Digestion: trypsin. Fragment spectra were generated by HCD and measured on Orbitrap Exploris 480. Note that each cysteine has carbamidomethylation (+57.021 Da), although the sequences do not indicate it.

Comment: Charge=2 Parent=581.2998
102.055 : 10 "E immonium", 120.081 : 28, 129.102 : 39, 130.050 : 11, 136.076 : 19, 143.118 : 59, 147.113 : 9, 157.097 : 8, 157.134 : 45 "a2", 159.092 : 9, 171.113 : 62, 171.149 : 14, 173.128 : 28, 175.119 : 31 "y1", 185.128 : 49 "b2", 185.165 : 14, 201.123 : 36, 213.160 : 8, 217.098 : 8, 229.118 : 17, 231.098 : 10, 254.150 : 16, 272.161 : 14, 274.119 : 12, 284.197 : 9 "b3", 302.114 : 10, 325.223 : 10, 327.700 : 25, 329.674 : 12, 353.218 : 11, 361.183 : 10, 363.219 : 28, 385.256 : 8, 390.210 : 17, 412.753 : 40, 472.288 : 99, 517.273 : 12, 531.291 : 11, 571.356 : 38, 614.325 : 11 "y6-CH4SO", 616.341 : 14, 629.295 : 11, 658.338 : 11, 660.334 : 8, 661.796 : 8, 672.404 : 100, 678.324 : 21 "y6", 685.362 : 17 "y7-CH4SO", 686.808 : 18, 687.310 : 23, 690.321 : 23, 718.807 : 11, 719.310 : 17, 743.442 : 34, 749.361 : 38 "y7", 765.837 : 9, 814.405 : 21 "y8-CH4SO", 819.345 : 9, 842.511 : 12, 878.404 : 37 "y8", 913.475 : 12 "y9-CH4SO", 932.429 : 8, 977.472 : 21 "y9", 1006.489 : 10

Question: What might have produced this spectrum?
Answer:
#1 ALVEAGM[+15.9949]DIAR (firm, 99%)

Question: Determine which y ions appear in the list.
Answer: y1, y6, y7, y8 and y9.

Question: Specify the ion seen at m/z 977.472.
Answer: Assignment for m/z 977.472: y9, i.e. the last 9 residues (VEAGMDIAR), charge 1+.

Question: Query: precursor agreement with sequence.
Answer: We calculate m/z 581.3003, so the error is -0.8 ppm.

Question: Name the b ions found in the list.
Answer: b2 and b3.